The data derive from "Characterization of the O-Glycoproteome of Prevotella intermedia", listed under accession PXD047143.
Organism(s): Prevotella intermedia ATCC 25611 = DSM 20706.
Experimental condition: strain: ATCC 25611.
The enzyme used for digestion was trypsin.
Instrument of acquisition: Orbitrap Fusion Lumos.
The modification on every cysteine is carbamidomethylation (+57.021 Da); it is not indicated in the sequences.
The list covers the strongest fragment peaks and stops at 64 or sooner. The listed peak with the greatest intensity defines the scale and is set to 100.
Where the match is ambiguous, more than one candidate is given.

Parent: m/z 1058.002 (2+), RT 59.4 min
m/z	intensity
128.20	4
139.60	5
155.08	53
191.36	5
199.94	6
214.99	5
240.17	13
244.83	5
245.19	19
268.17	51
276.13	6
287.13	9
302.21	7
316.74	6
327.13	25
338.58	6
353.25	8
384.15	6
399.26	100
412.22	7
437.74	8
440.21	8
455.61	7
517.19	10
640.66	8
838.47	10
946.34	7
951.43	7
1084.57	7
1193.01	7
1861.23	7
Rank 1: DDTGQFQNGVNTPNDLPGLL
ID confidence: fairly confident
Alternative assignments: none found
Formula: C90H139N25O34; Explained intensity: 57%; Cleavages seen: 5 of 19; Observed mass: 2113.989 Da; Order not fixed by the main ion series: D1-Q5, F6-T12, P13-L16
Peak identities:
* 245.19 = y2+
* 268.17 = LPG internal
* 287.13 = TGQ internal
* 302.21 = y3+
* 327.13 = PND internal
* 399.26 = y4+
* 412.22 = VNTP internal
* 440.21 = PNDL internal
* 517.19 = b5+
* 838.47 = y8+